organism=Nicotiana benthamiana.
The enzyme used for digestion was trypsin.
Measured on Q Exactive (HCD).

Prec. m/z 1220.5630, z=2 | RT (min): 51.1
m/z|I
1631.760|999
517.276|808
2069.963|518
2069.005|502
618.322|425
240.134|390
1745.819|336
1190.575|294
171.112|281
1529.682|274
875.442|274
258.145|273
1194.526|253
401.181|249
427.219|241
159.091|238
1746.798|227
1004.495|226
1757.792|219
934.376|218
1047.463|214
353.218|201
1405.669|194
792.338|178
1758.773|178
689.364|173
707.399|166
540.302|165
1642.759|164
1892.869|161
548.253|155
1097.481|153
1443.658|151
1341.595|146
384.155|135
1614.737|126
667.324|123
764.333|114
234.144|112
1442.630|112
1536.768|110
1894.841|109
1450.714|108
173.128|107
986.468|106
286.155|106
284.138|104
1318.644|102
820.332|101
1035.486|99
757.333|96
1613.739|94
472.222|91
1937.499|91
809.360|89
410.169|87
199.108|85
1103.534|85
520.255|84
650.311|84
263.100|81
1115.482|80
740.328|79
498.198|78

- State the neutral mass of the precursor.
  The neutral mass is 2439.111 Da, from (m/z − 1.00728) × 2.

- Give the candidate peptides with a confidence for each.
  WVDFFNPESQSVEWATPWSK
Confidence: near certain, 99%

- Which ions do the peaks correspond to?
  159.091: imm. W; 171.112: internal-TP-CO; 199.108: internal-TP; 234.144: y2; 263.100: internal-DF; 284.138: internal-PW; 286.155: b2; 401.181: b3; 410.169: internal-DFF; 472.222: internal-TPWS; 517.276: y4; 520.255: a4; 548.253: b4; 618.322: y5; 689.364: y6; 792.338: b6-NH3; 809.360: b6; 875.442: y7; 986.468: y8-H2O; 1004.495: y8; 1103.534: y9; 1190.575: y10; 1318.644: y11; 1405.669: y12; 1613.739: y14-H2O; 1614.737: y14-NH3; 1631.760: y14; 1745.819: y15; 1892.869: y16

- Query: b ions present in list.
  b2, b3, b4 and b6.

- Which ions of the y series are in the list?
  y2, y4, y5, y6, y7, y8, y9, y10, y11, y12, y14, y15 and y16.

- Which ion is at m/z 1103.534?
  At m/z 1103.534: y9, corresponding to the last 9 residues (VEWATPWSK), charge 1+.